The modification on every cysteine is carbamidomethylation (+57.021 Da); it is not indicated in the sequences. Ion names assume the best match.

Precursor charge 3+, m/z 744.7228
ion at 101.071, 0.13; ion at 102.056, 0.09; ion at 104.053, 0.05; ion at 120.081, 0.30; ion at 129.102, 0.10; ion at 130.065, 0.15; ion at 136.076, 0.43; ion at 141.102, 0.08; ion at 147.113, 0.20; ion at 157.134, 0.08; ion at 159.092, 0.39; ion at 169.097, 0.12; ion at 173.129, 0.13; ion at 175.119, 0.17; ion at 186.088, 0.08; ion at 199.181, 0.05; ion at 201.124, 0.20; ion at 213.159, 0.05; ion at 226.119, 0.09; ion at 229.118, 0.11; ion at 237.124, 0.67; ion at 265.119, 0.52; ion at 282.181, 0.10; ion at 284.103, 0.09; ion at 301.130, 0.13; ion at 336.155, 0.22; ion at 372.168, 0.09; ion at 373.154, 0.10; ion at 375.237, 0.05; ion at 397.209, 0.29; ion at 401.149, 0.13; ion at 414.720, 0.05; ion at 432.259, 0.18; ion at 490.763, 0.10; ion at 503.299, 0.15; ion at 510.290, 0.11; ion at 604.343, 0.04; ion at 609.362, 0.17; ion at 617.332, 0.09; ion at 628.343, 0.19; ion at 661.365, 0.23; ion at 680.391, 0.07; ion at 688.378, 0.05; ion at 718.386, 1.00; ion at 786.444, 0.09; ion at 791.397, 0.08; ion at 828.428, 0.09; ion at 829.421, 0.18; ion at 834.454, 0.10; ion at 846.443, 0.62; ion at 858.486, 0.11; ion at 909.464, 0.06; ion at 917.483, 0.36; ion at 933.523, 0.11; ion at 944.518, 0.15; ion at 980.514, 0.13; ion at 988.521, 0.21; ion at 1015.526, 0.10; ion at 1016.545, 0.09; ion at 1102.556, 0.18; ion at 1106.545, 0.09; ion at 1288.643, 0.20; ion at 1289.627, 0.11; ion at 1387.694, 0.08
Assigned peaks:
mz,ion
175.119,y1 +R
375.237,y3 +SL
432.259,y4 +G
503.299,y5 +A
604.343,y6 +T
661.365,y7 +G
718.386,y8 +G
846.443,y9 +Q
917.483,y10 +A
988.521,y11 +A
1102.556,y12 +N
1288.643,y13 +W
1387.694,y14 +V
265.119,b2 +TY
336.155,b3 +A
617.332,b6 +PAL
944.518,b9 +DLV
828.428,y9-H2O
829.421,y9-NH3
414.720,y9-H2O²⁺
237.124,a2
141.102,internal-AP-CO
169.097,internal-AP
173.129,internal-SL-CO
186.088,internal-NA
201.124,internal-SL
213.159,internal-LV
229.118,internal-LD
282.181,internal-PAL
301.130,internal-WN
372.168,internal-WNA
397.209,internal-PALD
510.290,internal-PALDL
609.362,internal-PALDLV
101.071,immonium Q
136.076,immonium Y
159.092,immonium W
Putative peptide: TYAPALDLVWNAAQGGTAGSLR (very strong, 99%)
Chemical formula: C99H154N28O31
Monoisotopic mass: 2231.1335 Da
Protein: Ubiquitin carboxyl-terminal hydrolase 40 (USP40, Q9NVE5)
Taxon: Homo sapiens
Neutral mass: 2231.147 Da
Order not fixed by the main ion series: T1-Y2, P4-L6, D7-L8, S20-L21

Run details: Taxonomy: Homo sapiens. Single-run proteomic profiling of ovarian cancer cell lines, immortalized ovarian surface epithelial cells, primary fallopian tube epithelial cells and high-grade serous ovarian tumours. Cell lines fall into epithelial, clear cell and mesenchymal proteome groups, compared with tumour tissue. Recorded for this sample: material: cell line; strain: SKOV3IP1. The proteins were cleaved with trypsin. MS2 fragmentation method: HCD.